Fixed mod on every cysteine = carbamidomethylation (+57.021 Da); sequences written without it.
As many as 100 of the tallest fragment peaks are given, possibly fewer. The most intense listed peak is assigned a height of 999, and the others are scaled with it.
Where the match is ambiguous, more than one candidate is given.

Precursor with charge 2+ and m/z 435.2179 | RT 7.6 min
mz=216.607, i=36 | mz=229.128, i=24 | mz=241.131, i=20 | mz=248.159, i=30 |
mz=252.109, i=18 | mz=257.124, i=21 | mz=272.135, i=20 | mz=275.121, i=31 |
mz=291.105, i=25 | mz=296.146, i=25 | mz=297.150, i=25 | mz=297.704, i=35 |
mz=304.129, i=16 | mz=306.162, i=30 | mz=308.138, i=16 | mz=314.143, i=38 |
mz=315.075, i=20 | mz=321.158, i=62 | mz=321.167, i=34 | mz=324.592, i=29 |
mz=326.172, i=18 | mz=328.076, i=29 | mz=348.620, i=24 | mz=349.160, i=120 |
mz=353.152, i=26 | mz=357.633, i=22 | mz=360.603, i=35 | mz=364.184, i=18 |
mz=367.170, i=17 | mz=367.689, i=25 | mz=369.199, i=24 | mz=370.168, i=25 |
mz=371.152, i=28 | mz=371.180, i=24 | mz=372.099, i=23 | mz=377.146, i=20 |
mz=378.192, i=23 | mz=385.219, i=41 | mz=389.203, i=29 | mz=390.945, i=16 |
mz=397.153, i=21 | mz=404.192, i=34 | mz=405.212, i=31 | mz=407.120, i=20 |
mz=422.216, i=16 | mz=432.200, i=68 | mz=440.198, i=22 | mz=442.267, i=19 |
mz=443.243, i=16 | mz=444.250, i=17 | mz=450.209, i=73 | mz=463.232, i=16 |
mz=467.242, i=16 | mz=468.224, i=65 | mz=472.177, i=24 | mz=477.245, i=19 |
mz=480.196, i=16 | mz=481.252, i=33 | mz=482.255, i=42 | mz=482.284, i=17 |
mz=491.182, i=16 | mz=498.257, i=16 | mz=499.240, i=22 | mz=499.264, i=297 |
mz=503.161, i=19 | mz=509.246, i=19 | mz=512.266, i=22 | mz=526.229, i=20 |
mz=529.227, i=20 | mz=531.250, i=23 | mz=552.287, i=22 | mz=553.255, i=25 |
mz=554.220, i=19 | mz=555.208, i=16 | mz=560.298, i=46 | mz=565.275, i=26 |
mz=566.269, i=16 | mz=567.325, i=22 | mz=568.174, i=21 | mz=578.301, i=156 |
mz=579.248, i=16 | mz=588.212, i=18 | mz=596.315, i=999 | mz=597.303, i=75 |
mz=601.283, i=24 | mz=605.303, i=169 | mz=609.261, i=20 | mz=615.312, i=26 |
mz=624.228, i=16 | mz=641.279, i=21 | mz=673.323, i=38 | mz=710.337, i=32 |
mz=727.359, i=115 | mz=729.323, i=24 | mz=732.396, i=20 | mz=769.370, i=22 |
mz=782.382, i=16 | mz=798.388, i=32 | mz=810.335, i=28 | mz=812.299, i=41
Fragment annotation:
248.159 → y2 +TK
385.219 → y3 +H
499.264 → y5 +GG
596.315 → y6 +P
727.359 → y7 +M
364.184 → y7²⁺
798.388 → y8 +A
371.180 → b4
481.252 → y5-H2O
241.131 → y5-H2O²⁺
578.301 → y6-H2O
710.337 → y7-NH3
252.109 → internal GGH
349.160 → internal PGGH
450.209 → internal PGGHT
Peptide matches:
1. AAMPGGHTK [confident, 99%]
Error: -1.5 ppm
Share of listed intensity explained: 46%
Bonds covered: 6 of 8
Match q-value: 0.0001
Source protein: RNA-binding protein ProXp-ala (CCNA_00110, A0A0H3C2S2)
Position in protein: 37-45
Species: Caulobacter vibrioides
Precursor neutral mass: 868.421 Da

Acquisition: Sample species: Caulobacter vibrioides NA1000. Conditions of this sample: strain: NA1000; medium: PYE. Digestion of the proteins employed trypsin. Note that the instrument was timsTOF Pro.